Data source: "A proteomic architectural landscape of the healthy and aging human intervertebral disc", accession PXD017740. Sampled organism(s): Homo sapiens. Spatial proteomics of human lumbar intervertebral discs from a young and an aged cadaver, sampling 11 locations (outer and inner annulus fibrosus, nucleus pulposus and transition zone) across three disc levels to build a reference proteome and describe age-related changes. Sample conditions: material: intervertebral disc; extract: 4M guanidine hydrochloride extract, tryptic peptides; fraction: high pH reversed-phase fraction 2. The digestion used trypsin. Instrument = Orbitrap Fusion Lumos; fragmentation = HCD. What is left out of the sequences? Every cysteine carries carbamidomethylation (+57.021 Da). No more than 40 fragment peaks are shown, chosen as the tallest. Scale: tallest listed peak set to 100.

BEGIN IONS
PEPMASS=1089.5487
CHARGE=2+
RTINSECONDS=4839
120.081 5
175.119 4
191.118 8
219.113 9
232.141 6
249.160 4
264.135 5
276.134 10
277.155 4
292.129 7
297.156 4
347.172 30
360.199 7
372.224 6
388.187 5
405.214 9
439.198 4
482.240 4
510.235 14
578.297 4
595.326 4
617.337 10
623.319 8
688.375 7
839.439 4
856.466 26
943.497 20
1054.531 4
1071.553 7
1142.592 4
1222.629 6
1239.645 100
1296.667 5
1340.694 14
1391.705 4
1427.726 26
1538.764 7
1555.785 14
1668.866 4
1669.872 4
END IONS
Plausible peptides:
- AFQYLQSTPAQSPAAGTVQGR: almost certain
Modified residues: none; Elemental formula: C95H148N28O31; Calculated monoisotopic mass: 2177.0865 Da; Matched intensity: 94%; Cleavages seen: 16 of 20; From protein: Cartilage intermediate layer protein 1 (CILP, O75339); Position in protein: 1129-1149; Organism: Homo sapiens; Observed mass: 2177.083 Da; Cleavage: one end was not made by the enzyme; Order not shown by the fragments: A1-F2, P13-A14, G16-V18
Peak labels: 1239.645 [y13]; 347.172 [b3]; 856.466 [y9]; 1427.726 [y15]; 943.497 [y10]; 1340.694 [y14]; 510.235 [b4]; 1555.785 [y16]; 617.337 [y6]; 276.134 [int FQ]; 219.113 [b2]; 405.214 [int QYL]; 623.319 [b5]; 191.118 [a2]; 1071.553 [y11]; 1538.764 [y16-17]; 360.199 [y3]; 292.129 [int QY]; 688.375 [y7]; 1222.629 [y13-17]; 232.141 [y2]; 120.081 [F immonium]; 264.135 [int QY-28]; 1669.872 [y17+i]; 482.240 [a4]; 439.198 [int FQY]; 1142.592 [y12]; 277.155 [int YL]; 595.326 [a5]; 1668.866 [y17]; 839.439 [y9-17]; 1054.531 [y11-17]; 175.119 [y1]; 297.156 [int PAQ]; 249.160 [int YL-28]